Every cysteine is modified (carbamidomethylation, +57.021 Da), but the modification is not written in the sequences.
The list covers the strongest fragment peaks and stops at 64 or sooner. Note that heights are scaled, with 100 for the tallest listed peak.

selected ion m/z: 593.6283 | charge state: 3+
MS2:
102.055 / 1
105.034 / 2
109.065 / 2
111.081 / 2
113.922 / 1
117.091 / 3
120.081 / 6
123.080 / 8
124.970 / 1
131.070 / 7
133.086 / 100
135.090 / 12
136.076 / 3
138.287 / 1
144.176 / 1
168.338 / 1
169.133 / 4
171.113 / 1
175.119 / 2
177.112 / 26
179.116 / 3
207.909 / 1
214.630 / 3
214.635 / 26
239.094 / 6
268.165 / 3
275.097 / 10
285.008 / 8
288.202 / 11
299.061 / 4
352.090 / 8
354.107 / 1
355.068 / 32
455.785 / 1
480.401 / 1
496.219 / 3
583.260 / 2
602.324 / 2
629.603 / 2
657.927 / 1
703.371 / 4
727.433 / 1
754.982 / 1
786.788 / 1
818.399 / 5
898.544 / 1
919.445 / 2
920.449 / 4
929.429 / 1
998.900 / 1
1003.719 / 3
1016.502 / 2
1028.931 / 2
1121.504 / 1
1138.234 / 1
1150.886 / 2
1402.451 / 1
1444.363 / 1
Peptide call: QGYFPVAPTDTAQDIR
Estimated confidence: 90%
PTMs: none; Formula: C79H119N21O26; Calculated monoisotopic mass: 1777.8635 Da; Intensity explained: 11%; Backbone bonds with an ion: 8 of 15; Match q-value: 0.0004; Protein match: Glutamine synthetase (glnA, P77961); Location: 180-195; Species: Synechocystis sp.; Stretches of unproven order: Q1-F4, P5-A7, A12-D14
Peak identities:
- 175.119: y1
- 288.202: y2
- 602.324: y5
- 703.371: y6
- 818.399: y7
- 919.445: y8
- 1016.502: y9
- 496.219: b4
- 120.081: imm(F)
- 136.076: imm(Y)

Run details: Derived from Synechocystis sp. PCC 6803. The study combined ribosome profiling and deep proteomics to identify nested genes in the cyanobacterium Synechocystis sp. PCC 6803. FLAG-tagged proteins, including nested-gene products and their host-gene products, with sfGFP-FLAG as control, were expressed from a rhamnose-inducible plasmid and subjected to anti-FLAG co-immunoprecipitation in triplicate. Sample conditions: strain: PCC 6803; material: cells; genotype: wild type with plasmid pVZ322S expressing Chr1_116115-3xFLAG; treatment: bait: Chr1_116115-3xFLAG; time: 24 h after rhamnose induction; medium: CD medium (high-density cultivation); extract: anti-FLAG co-immunoprecipitation eluate. For digestion, trypsin was used. Instrument used: Q Exactive HF. The peak lists were processed by MaxQuant, which moves fragments of known charge to their 1+ m/z.